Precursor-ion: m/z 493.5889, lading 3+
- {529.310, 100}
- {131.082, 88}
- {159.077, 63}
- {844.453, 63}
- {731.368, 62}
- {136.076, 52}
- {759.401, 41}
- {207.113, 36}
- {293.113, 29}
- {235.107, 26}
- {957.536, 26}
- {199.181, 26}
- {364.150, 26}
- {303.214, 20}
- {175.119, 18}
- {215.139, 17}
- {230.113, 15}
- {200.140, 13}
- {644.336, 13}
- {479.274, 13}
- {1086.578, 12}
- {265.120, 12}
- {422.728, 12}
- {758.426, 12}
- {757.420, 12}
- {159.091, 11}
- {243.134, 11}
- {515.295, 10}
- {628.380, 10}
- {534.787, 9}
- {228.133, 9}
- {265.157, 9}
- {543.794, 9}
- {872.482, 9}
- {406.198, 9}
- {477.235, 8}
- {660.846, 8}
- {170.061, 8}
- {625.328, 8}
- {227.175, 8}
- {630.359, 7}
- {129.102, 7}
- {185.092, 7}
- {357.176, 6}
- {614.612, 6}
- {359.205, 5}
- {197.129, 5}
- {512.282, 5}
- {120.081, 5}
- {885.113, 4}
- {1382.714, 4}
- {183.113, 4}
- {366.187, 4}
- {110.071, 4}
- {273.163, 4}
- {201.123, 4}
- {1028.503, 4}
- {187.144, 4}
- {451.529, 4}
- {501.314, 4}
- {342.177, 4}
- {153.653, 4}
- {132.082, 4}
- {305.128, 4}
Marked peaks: 529.310 = y4, 131.082 = a2, 159.077 = b2, 844.453 = y7, 731.368 = y6, 136.076 = imm. Y, 207.113 = internal-AY-CO, 293.113 = internal-YE, 235.107 = internal-AY, 957.536 = y8, 199.181 = internal-IL-CO, 364.150 = internal-AYE, 303.214 = y2, 175.119 = y1, 215.139 = internal-EI-CO, 230.113 = b3, 644.336 = y5, 479.274 = y8²⁺, 1086.578 = y9, 265.120 = internal-YE-CO, 422.728 = y7²⁺, 243.134 = internal-EI, 534.787 = y9-H2O²⁺, 265.157 = y4²⁺, 543.794 = y9²⁺, 406.198 = internal-YEI, 477.235 = internal-AYEI, 660.846 = y11²⁺, 625.328 = y10²⁺, 227.175 = internal-IL, 512.282 = y4-NH3, 183.113 = internal-LS-H2O, 366.187 = y6²⁺, 201.123 = internal-LS
Top candidate: SAAYEILSDPEKR
Assignment confidence: secure
PTMs: none | Calculated monoisotopic mass: 1477.7413 Da | Error: +2.4 ppm | From protein: Mitochondrial protein import protein MAS5 (YDJ1, P25491) | Precursor neutral mass: 1477.745 Da | Termini: one end was not made by the enzyme | Residues whose order the peaks leave open: S1-A2, P10-E11

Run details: Source species: Saccharomyces cerevisiae. Sample details: material: affinity-purified protein complexes from cell lysate; medium: YPD rich medium; time: grown to OD600 1.0; extract: anti-FLAG or IgG bead affinity purification, on-bead trypsin digest. Protein digestion was performed with trypsin. MS2 spectra: HCD, acquired on Q Exactive HF.